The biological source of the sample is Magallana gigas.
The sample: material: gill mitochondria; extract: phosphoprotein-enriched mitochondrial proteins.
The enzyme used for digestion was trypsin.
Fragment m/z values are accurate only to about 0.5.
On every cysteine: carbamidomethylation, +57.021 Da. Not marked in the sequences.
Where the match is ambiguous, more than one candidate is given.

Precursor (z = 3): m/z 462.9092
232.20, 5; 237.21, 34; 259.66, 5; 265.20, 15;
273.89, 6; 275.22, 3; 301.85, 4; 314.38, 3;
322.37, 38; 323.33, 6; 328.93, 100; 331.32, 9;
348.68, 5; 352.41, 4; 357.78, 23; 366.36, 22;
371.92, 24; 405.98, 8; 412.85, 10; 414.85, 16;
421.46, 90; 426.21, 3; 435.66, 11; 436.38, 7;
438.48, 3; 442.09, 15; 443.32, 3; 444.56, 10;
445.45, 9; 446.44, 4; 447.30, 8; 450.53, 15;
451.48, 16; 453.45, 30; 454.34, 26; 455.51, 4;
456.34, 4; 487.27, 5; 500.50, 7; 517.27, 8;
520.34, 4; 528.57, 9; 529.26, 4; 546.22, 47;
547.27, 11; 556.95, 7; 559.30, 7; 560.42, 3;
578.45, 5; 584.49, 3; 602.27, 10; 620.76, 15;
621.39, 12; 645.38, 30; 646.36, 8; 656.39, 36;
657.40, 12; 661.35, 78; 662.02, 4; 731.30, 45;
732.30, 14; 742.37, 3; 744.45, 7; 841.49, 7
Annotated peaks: y(7)^2+ = 421.46, b(5) = 546.22, b(6)^2+ = 322.37, y(5) = 645.38, b(7)^2+ = 371.92, b(11)^2+ = 620.76, b(5) 13C = 547.27, b(8)^2+ = 435.66, y(9)^2+ = 528.57, y(4) = 517.27, b(4) = 447.30, y(5) 13C = 646.36, y(7) = 841.49, y(6) = 744.45, b(7) = 742.37
Peptide: HHGDVPVQELQK 0.99
Molecular formula: C60H95N19O19 | Calculated monoisotopic mass: 1385.7052 Da | Bond coverage: 7 of 11 | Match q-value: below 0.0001 | Order not shown by the fragments: H1-G3, E9-Q11